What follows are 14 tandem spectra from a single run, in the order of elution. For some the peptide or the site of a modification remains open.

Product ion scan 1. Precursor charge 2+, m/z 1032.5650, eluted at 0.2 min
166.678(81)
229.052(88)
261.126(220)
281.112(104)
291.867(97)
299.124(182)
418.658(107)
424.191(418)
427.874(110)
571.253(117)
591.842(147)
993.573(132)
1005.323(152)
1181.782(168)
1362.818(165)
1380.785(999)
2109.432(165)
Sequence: M[+15.9949]LYFLPTPIGNLADITLR, fairly high, 90%
Bonds covered: 5 of 17
Fragment assignments:
591.842 y11^2+
1380.785 y13
261.126 b2
424.191 b3
571.253 b4

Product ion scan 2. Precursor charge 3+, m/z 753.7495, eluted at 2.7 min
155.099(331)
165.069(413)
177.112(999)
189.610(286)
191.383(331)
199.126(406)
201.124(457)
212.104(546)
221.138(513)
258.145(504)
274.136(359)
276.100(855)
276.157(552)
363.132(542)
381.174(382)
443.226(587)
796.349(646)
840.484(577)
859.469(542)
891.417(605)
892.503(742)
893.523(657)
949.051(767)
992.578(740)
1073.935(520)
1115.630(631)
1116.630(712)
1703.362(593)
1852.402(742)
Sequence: M[+15.9949]QSLSLLNQLGAKIDELIEK, fairly high, 90%
Bonds covered: 6 of 19
Fragment assignments:
276.157 y2
859.469 y7
1115.630 y10
892.503 y16^2+
949.051 y17^2+
992.578 y18^2+
276.100 b2
363.132 b3
258.145 y2-H2O
840.484 y15-NH3^2+
212.104 b2-CH4SO
1116.630 y10 iso1

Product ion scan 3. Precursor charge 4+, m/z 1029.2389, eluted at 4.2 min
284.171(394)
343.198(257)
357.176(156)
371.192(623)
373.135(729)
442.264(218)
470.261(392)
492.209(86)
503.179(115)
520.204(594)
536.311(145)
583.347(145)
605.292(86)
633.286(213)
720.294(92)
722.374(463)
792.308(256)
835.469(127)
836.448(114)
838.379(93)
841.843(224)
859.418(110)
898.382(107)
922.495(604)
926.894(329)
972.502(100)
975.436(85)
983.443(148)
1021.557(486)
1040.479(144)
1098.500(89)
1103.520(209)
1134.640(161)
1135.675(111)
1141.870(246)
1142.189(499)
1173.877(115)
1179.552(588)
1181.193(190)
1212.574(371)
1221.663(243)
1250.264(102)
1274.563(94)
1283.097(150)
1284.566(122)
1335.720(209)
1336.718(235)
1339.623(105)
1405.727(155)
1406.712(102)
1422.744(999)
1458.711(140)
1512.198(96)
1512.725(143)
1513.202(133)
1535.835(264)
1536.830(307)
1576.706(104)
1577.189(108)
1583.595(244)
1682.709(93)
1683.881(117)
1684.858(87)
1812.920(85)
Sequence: GTEIVLDGIEYM[+15.9949]VLELEDILGIVGSGSC[+57.0215]C[+57.0215]HTNSHDHK, fairly high, 90%
Bonds covered: 11 of 36
Fragment assignments:
284.171 y2
838.379 y7
975.436 y8
720.294 y12^2+
1583.595 y14
792.308 y14^2+
1682.709 y15
841.843 y15^2+
898.382 y16^2+
926.894 y17^2+
983.443 y18^2+
1283.097 y23^2+
1339.623 y24^2+
1274.563 y23-NH3^2+

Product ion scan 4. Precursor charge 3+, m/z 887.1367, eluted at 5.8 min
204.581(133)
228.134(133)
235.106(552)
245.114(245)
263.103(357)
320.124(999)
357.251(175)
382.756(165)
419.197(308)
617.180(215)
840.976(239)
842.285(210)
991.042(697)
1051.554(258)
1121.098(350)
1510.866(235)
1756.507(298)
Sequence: DFGVFINADGIDVLIKNEDLNPLK, fairly high, 90%
Bonds covered: 7 of 23
Fragment assignments:
357.251 y3
1510.866 y13
840.976 y15^2+
991.042 y18^2+
1121.098 y20^2+
263.103 b2
320.124 b3
419.197 b4
235.106 a2
228.134 int(IN)

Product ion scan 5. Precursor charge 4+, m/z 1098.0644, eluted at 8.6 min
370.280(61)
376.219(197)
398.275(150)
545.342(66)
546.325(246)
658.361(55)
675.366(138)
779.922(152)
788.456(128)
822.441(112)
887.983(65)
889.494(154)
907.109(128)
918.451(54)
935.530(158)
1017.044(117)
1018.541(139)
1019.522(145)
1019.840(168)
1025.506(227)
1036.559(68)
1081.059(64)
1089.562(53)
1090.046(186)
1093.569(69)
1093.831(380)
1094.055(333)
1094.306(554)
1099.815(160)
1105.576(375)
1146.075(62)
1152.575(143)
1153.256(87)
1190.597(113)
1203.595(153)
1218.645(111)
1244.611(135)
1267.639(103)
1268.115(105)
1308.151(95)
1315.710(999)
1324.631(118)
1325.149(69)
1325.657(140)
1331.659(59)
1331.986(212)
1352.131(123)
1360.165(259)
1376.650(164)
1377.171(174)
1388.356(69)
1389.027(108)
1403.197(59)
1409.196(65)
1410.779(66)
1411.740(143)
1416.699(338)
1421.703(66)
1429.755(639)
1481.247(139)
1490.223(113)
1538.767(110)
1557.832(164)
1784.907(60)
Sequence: KVGIFNYITQFVNIHQEEEDENALKNPLSETLEGLTQK, high, 99%
Bonds covered: 21 of 37
Fragment assignments:
376.219 y3
546.325 y5
675.366 y6
788.456 y7
889.494 y8
1018.541 y9
1105.576 y10
1218.645 y11
1315.710 y12
658.361 y12^2+
1429.755 y13
1557.832 y14
1308.151 y23^2+
1376.650 y24^2+
1490.223 y26^2+
398.275 b4
545.342 b5
822.441 b7
935.530 b8
1410.779 b12
887.983 b15^2+
1081.059 b18^2+
1324.631 b22^2+
1360.165 b23^2+
907.109 b23^3+
1416.699 b24^2+
1025.506 b26^3+
1411.740 y13-H2O
1481.247 y26-H2O^2+
370.280 a4
1093.569 parent-H2O^4+

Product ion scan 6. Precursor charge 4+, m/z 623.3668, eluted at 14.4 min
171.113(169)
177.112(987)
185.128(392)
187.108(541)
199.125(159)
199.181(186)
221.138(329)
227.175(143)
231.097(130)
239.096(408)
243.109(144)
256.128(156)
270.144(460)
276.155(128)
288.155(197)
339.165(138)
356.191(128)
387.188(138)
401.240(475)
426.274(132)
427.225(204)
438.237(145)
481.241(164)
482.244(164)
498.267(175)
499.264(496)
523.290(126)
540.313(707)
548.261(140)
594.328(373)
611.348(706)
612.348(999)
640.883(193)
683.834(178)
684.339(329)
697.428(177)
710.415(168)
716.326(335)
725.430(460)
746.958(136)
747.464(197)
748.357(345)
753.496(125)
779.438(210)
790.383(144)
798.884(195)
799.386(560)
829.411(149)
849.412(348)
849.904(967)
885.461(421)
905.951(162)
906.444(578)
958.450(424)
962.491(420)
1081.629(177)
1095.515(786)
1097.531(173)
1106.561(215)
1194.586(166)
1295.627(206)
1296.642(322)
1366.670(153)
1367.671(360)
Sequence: VAVKELLEAGAKAIVIC[+57.0215]LLQSHK, fairly high, 90%
Bonds covered: 10 of 22
Fragment assignments:
499.264 y4
612.348 y5
725.430 y6
885.461 y7
171.113 b2
753.496 b7
1081.629 b11
640.883 b13^2+
697.428 b14^2+
746.958 b15^2+
747.464 b15^2+ iso1

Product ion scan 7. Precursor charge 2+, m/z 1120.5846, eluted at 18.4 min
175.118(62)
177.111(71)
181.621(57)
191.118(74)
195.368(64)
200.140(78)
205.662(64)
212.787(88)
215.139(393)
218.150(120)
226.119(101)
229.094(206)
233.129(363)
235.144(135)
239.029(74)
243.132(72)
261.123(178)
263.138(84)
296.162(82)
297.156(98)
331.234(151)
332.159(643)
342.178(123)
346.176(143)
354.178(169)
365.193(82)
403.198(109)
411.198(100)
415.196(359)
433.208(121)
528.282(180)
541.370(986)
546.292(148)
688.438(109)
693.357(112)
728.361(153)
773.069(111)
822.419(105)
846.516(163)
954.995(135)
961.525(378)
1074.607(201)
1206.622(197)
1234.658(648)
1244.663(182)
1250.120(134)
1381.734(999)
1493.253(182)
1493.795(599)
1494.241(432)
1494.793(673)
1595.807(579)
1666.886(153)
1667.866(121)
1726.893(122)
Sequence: EIAPYATLFC[+57.0215]IDASFPILAK, high, 99%
Bonds covered: 12 of 19
Fragment assignments:
218.150 y2
331.234 y3
541.370 y5
688.438 y6
846.516 y8
961.525 y9
1074.607 y10
1234.658 y11
1381.734 y12
1494.793 y13
1666.886 y15
243.132 b2
200.140 y2-H2O
954.995 y17-H2O^2+
296.162 b3-H2O
728.361 b7-H2O
215.139 a2
233.129 int(PY-CO)
261.123 int(PY)
332.159 int(APY)
403.198 int(APYA)
433.208 int(PYAT)
546.292 int(PYATL)
693.357 int(PYATLF)

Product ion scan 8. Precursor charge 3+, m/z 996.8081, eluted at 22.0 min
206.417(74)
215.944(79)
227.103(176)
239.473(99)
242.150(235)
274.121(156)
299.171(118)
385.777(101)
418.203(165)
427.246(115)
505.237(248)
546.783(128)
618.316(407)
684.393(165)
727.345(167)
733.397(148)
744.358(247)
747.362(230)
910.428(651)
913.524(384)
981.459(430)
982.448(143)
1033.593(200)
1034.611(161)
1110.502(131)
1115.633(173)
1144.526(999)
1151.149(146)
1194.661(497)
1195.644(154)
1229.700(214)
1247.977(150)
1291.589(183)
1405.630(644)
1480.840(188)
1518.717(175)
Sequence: LC[+57.0215]LEEVC[+57.0215]LNPELLNFYAYELSGGER, high, 99%
Bonds covered: 12 of 24
Fragment assignments:
418.203 y4
505.237 y5
618.316 y6
747.362 y7
910.428 y8
981.459 y9
1144.526 y10
1291.589 y11
1405.630 y12
1518.717 y13
274.121 b2
744.358 b6
227.103 int(PE)

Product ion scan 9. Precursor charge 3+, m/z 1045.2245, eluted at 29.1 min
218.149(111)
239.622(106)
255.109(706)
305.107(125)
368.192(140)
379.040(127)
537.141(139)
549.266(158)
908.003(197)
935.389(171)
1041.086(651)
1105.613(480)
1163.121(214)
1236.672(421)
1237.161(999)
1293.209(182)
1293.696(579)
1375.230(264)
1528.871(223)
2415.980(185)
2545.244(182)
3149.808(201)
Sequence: NASLYLFDEPVAGIDPIAREEIFELIAK, fairly high, 90%
Bonds covered: 7 of 27
Fragment assignments:
218.149 y2
1528.871 y13
1041.086 y19^2+
1105.613 y20^2+
1163.121 y21^2+
1236.672 y22^2+
1293.209 y23^2+
549.266 b5
255.109 b3-H2O
368.192 b4-H2O

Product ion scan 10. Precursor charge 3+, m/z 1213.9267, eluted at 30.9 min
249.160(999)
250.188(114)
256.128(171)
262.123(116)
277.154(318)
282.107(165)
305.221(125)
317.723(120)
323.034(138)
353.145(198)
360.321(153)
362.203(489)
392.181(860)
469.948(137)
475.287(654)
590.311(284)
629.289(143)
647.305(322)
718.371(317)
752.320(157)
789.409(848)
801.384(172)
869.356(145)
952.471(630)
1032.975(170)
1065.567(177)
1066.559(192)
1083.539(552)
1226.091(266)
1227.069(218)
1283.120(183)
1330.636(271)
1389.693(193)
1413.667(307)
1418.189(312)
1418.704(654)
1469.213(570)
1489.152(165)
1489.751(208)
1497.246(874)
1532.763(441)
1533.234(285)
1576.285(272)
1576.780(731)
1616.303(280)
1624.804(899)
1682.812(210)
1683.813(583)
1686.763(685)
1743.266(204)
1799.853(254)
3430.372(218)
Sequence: IYDPSAGTGTLLMALAHQIGTDSC[+57.0215]TLYAQDISQK, high, 99%
Bonds covered: 19 of 33
Fragment assignments:
362.203 y3
475.287 y4
590.311 y5
718.371 y6
789.409 y7
952.471 y8
1065.567 y9
1413.667 y12
1686.763 y15
1799.853 y16
1032.975 y18^2+
1226.091 y22^2+
1389.693 y25^2+
1418.189 y26^2+
1497.246 y28^2+
1532.763 y29^2+
1576.285 y30^2+
1624.804 y31^2+
1083.539 y31^3+
277.154 b2
392.181 b3
647.305 b6
1330.636 y24-NH3^2+
1616.303 y31-NH3^2+
629.289 b6-H2O
249.160 a2
256.128 int(PSA)
1576.780 y30^2+ iso1

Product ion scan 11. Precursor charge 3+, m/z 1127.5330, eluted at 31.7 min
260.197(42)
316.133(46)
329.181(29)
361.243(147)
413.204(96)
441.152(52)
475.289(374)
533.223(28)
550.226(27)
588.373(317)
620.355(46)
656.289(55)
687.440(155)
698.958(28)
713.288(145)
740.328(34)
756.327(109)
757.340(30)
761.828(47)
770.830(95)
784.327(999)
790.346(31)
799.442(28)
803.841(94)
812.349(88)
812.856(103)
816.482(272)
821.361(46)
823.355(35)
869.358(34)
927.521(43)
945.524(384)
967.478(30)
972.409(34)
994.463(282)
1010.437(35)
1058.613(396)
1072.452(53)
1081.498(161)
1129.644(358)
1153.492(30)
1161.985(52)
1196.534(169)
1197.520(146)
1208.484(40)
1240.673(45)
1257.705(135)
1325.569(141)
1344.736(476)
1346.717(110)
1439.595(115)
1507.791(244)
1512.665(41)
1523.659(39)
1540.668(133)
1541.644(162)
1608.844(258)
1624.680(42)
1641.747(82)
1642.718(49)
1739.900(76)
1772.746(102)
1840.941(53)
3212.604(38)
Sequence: DYDRYAPLSDENTTMTYSQALEEVLNTLK, high, 99%
Bonds covered: 23 of 28
Fragment assignments:
260.197 y2
361.243 y3
475.289 y4
588.373 y5
687.440 y6
816.482 y7
945.524 y8
1058.613 y9
1129.644 y10
1257.705 y11
1344.736 y12
1507.791 y13
1608.844 y14
1739.900 y15
1840.941 y16
550.226 b4
713.288 b5
784.327 b6
994.463 b8
1081.498 b9
1196.534 b10
1325.569 b11
1439.595 b12
1540.668 b13
770.830 b13^2+
821.361 b14^2+
1772.746 b15
1161.985 b20^2+
927.521 y8-H2O
1240.673 y11-NH3
620.355 y11-H2O^2+
761.828 b13-H2O^2+
1624.680 b14-NH3
812.349 b14-H2O^2+
1153.492 b20-NH3^2+
756.327 a6
1512.665 a13
329.181 int(LNT)
413.204 int(PLSD)
656.289 int(PLSDEN)
812.856 b14-H2O^2+ iso1

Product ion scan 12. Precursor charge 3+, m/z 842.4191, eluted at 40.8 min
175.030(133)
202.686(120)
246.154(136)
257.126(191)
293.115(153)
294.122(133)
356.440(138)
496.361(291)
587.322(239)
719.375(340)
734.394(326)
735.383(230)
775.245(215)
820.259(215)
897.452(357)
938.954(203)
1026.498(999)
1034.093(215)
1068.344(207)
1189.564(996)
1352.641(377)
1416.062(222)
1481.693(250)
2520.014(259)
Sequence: QSVYLQVVQQYYEYFNNLAR, fairly high, 90%
Bonds covered: 8 of 19
Fragment assignments:
246.154 y2
587.322 y5
734.394 y6
897.452 y7
1026.498 y8
1189.564 y9
1352.641 y10
719.375 b6
257.126 int(QQ)
293.115 int(YE)

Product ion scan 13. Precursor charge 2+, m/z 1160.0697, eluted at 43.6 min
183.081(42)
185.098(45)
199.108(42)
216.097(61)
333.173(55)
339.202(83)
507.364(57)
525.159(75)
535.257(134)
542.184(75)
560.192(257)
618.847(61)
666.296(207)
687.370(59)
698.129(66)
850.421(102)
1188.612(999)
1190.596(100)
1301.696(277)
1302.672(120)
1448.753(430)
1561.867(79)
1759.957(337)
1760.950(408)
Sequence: DNDNTPTLFLPQIALMAMGEK, fairly high, 90%
Bonds covered: 9 of 20
Fragment assignments:
333.173 y3
535.257 y5
666.296 y6
850.421 y8
1188.612 y11
1301.696 y12
1448.753 y13
1561.867 y14
1759.957 y16
560.192 b5
542.184 b5-H2O
199.108 int(TP)
216.097 int(NT)
339.202 int(LPQ)
1760.950 y16 iso1

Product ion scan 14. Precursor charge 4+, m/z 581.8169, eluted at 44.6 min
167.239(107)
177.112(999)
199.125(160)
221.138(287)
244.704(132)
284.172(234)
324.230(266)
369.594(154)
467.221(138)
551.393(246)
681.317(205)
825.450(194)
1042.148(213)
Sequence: KVPLLVVDVWEHAYYIDHK, low, 60%; else anything else, low, 40%
Fragment assignments:
284.172 y2
681.317 y10^2+
551.393 b5
825.450 b14^2+
324.230 int(PLL)

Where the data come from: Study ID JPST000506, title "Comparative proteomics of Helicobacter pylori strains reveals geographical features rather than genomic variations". Experimental condition: organism: Helicobacter pylori. Cleavage enzyme: trypsin.